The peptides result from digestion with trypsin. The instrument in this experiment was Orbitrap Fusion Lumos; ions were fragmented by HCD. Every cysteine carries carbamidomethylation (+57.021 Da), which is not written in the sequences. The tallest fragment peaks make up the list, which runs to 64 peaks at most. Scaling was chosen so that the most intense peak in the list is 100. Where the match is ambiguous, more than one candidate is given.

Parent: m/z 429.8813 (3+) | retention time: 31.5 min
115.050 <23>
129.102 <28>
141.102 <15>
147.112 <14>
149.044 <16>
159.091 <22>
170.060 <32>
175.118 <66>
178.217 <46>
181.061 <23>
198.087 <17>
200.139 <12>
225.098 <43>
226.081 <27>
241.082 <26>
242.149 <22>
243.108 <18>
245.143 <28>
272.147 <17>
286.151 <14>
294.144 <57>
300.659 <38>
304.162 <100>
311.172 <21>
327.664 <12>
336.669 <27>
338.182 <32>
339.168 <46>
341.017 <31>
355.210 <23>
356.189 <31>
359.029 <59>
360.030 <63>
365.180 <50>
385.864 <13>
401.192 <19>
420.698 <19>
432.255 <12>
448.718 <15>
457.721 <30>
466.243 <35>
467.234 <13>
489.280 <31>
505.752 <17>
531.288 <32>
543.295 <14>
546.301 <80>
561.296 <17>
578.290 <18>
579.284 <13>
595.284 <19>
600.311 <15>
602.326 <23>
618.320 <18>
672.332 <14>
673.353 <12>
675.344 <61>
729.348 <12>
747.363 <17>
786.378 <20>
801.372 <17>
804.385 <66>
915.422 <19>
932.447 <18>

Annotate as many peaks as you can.
175.118,y1 +R
304.162,y2 +E
546.301,y3 +K[GG]
675.344,y4 +E
804.385,y5 +E
932.447,y6 +Q
243.108,b2 +QN
356.189,b3 +L
286.151,y2-H2O
786.378,y5-H2O
915.422,y6-NH3
457.721,y6-H2O²⁺
225.098,b2-H2O
226.081,b2-NH3
338.182,b3-H2O
339.168,b3-NH3
466.243,b4-H2O
467.234,b4-NH3
595.284,b5-H2O
242.149,internal LQ

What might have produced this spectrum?
QNLQEEK[GG]ER, 99%